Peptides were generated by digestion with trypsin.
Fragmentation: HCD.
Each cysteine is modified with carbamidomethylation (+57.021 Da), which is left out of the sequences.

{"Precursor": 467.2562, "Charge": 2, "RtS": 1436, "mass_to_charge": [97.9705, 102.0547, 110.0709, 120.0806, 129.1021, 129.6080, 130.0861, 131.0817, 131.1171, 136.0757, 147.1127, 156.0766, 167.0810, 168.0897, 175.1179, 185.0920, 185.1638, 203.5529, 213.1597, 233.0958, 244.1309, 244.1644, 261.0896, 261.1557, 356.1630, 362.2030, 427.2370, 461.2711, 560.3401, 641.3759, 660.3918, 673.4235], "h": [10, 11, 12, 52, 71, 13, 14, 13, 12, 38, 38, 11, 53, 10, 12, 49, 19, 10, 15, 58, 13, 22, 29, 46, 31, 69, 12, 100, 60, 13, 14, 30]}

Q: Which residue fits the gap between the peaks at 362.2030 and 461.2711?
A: Spacing 99.0681 -> valine (V), residue mass 99.0684.

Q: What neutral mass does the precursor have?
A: Multiplying (m/z − 1.00728) by 2 gives a neutral mass of 932.498 Da.

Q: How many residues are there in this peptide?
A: Length: 8 residues.

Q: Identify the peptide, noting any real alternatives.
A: EMLVVTNK (almost certain, 99%)

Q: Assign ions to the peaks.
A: {"a1": 102.0547, "y1-18": 129.1021, "y1-17": 130.0861, "y1": 147.1127, "LV-28 internal": 185.1638, "LV internal": 213.1597, "a2": 233.0958, "y2-17": 244.1309, "b2": 261.0896, "y2": 261.1557, "b3-18": 356.1630, "y3": 362.2030, "y4": 461.2711, "y5": 560.3401, "y6": 673.4235}

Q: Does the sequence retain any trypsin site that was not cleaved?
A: No site was missed.

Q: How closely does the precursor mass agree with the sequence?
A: theoretical_mz=467.2573; error=-2.4 ppm.

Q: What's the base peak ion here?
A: Peak at m/z 461.2711, assigned y4: the last 4 residues (VTNK), charge 1+.

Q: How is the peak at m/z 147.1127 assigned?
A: m/z: 147.1127 | Ion: y1 | Description: the last residue (K), charge 1+